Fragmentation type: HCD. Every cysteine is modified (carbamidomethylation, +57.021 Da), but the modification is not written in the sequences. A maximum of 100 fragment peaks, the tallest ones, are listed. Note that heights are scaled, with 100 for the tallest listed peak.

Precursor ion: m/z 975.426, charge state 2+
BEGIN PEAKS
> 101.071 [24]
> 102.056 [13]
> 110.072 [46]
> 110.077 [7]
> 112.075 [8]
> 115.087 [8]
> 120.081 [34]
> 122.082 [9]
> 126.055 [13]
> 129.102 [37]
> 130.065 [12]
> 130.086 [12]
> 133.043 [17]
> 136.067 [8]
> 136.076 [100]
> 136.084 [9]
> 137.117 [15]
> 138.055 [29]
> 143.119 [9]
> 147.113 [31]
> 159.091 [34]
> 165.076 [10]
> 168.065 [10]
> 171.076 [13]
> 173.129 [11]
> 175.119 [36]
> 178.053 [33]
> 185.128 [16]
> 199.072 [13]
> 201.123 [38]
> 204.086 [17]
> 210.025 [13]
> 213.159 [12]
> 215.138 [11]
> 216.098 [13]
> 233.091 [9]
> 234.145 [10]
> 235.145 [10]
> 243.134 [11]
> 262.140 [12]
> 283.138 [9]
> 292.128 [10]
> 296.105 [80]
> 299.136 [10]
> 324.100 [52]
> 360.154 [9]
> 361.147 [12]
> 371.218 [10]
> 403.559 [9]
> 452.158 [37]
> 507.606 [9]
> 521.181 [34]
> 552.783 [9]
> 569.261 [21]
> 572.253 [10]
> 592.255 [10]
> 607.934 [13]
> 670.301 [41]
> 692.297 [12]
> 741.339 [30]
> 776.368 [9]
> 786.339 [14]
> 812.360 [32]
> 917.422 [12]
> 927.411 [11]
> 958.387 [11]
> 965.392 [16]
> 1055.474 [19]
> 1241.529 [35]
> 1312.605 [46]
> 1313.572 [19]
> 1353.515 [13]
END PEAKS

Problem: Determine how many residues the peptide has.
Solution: It contains 17 residues.

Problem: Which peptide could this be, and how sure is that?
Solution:
1. CYQSVAWQDAATGSYDK, 0.99

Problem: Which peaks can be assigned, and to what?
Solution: 136.076: imm. Y | 296.105: a2 | 324.100: b2 | 1312.605: y12 | 670.301: y6 | 129.102: y1-H2O | 452.158: b3 | 1241.529: y11 | 521.181: b4-H2O | 159.091: imm. W | 147.113: y1 | 741.339: y7 | 101.071: imm. Q | 569.261: y5 | 1055.474: y10 | 133.043: a1 | 216.098: int. QS | 262.140: y2 | 130.086: y1-NH3 | 927.411: y9 | 292.128: int. YQ

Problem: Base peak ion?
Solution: That peak, m/z 136.076, is imm. Y: the immonium ion of tyrosine.

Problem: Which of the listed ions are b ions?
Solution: b2 and b3.